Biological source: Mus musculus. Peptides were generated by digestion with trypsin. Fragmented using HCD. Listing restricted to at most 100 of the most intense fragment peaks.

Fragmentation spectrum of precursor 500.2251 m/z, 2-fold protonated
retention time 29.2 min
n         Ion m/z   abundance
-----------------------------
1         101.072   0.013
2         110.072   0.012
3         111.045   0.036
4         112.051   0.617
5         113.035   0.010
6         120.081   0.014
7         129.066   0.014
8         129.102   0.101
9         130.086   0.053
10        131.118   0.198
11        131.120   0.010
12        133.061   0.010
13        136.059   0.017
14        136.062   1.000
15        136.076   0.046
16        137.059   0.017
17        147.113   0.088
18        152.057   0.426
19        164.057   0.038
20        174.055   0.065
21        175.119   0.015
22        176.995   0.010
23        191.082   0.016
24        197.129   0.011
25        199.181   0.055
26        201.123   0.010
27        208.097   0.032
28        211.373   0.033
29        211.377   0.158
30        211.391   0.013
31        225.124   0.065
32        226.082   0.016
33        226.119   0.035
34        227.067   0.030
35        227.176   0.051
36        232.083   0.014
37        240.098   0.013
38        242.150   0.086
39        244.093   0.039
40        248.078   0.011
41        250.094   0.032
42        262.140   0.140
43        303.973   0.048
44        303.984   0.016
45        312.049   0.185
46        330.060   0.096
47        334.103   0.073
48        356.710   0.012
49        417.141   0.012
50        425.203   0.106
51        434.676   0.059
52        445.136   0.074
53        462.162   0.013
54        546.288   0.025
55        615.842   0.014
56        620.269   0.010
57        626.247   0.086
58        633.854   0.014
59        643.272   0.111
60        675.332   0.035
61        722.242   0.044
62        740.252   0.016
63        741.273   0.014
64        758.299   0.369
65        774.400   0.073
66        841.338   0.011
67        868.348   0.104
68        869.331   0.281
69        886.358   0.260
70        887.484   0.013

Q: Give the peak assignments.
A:
y1 +K 147.113
y2 +D 262.140
y3 +Y 425.203
y4 +W(diox) 643.272
y5 +D 758.299
y6 +Q 886.358
b2 +IQ 242.150
y1-18 129.102
y1-17 130.086
y4-17 626.247
y5-17 741.273
y6-18 868.348
y6-17 869.331
y6-18(2+) 434.676
b2-17 225.124
internal-QDW(diox) 462.162
imm(Q) 101.072
imm(Y) 136.076

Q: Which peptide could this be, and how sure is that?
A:
1. IQDW(diox)YDK: 0.90